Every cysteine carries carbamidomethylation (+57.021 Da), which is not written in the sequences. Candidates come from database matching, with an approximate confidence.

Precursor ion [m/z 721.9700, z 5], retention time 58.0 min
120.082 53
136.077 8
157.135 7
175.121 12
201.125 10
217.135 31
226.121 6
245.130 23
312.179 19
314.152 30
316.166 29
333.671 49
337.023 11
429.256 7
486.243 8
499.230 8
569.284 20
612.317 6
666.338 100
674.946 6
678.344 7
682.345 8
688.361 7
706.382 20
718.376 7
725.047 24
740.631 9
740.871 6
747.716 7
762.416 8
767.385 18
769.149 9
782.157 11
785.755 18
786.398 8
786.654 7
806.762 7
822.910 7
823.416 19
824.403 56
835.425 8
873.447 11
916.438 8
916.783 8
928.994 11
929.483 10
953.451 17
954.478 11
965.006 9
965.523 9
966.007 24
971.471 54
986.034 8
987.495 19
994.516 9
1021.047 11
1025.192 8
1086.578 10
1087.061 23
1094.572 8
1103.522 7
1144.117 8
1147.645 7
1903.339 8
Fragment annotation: y1 +R at 175.121, y2 +H at 312.179, y4 +QE at 569.284, y5 +P at 666.338, y5^2 at 333.671, y6 +T at 767.385, y7 +G at 824.403, y8 +F at 971.471, y8^2 at 486.243, TV internal at 201.125, PF-CO internal at 217.135, PQ internal at 226.121, PF internal at 245.130, PFA internal at 316.166, PFAI internal at 429.256, immonium F at 120.082
ID: GSPFAIVITQQHQIHRSCTVNIM[Oxidation]FGTPQEHR [low, 60%]
Measured neutral mass: 3604.814 Da

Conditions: Sample species: Homo sapiens. Fragmentation | HCD.